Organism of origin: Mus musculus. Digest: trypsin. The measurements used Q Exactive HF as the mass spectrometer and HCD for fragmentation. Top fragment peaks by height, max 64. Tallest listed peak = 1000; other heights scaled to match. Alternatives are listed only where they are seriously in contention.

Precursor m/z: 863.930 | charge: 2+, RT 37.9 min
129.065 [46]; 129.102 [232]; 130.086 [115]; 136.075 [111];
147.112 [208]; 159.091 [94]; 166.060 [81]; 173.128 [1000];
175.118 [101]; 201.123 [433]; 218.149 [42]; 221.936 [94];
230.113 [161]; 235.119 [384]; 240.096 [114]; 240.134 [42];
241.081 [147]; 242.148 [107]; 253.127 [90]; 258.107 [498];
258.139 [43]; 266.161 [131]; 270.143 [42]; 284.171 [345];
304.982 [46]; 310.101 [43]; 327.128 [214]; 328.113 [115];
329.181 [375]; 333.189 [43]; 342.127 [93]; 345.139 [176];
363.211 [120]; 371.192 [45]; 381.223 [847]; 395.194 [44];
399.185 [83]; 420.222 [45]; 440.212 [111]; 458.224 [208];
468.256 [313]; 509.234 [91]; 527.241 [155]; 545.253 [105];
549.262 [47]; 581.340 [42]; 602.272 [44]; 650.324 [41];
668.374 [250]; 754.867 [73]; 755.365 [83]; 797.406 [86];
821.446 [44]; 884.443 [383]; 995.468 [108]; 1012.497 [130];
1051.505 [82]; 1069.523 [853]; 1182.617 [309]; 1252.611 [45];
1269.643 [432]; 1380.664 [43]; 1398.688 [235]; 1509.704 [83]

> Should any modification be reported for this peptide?
No.

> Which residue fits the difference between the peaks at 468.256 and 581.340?
The gap amounts to 113.084; the matching residue is leucine or isoleucine (L/I) at residue mass 113.084.

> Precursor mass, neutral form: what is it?
1725.845 Da = 2 × (m/z − 1.00728).

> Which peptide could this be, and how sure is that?
1) SIQESLGQSESLSPHK - almost certain, 99%

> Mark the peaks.
ion	m/z
y1	147.112
y2	284.171
y3	381.223
y4	468.256
y5	581.340
y6	668.374
y7	797.406
y8	884.443
y9	1012.497
y10	1069.523
y11	1182.617
y12	1269.643
y13	1398.688
b2	201.123
b3	329.181
b4	458.224
b5	545.253
y1-H2O	129.102
y1-NH3	130.086
y2-H2O	266.161
y3-H2O	363.211
y9-NH3	995.468
y10-H2O	1051.505
y12-NH3	1252.611
y13-H2O	1380.664
y14-NH3	1509.704
y14-H2O^2+	754.867
y14-NH3^2+	755.365
b4-H2O	440.212
b5-H2O	527.241
a2	173.128
internal-QE-CO	230.113
internal-PH	235.119
internal-QE-H2O	240.096
internal-IQ	242.148
internal-QE	258.107
internal-QES-H2O	327.128
internal-QES	345.139
internal-IQE	371.192

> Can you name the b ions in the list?
b2, b3, b4 and b5.